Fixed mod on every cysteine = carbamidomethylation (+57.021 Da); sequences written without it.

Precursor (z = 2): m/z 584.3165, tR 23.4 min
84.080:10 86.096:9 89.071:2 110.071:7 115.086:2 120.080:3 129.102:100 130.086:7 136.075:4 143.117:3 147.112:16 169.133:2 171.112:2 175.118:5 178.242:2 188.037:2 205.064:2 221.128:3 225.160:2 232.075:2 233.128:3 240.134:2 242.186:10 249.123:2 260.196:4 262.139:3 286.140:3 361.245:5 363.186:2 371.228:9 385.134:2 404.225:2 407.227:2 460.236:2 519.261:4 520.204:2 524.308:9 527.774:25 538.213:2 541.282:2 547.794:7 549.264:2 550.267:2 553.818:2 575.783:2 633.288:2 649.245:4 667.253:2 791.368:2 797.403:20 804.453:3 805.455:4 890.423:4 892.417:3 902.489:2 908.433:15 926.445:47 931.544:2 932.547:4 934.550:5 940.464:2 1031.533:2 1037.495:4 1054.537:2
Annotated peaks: 129.102 is y1-18, 926.445 is y8, 527.774 is y9^2, 797.403 is y7, 147.112 is y1, 908.433 is b8, 242.186 is b2, 84.080 is K-17 immonium, 86.096 is L/I immonium, 371.228 is b3, 524.308 is y4, 130.086 is y1-17, 361.245 is y3, 136.075 is Y immonium, 260.196 is y2, 890.423 is b8-18, 519.261 is y9-17^2, 225.160 is b2-17, 1054.537 is y9
Peptide: LKEGTDYTIK
Confidence: very high
Modified residues: none; Formula: C52H86N12O18; Calculated mass: 1166.6183 Da; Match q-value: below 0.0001; Measured neutral mass: 1166.618 Da

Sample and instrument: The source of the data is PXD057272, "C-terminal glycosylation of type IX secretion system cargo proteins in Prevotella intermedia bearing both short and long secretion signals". The sample is from Prevotella intermedia ATCC 25611 = DSM 20706. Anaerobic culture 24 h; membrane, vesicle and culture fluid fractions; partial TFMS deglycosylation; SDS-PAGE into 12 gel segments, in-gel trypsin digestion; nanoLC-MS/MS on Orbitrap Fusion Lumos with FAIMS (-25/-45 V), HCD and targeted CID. Experimental condition: strain: ATCC 25611; medium: brain-heart infusion and tryptic soy broth with hemin, vitamin K and cysteine; time: 24 h growth. Peptides were generated by digestion with trypsin. Spectra were acquired on Orbitrap Fusion Lumos.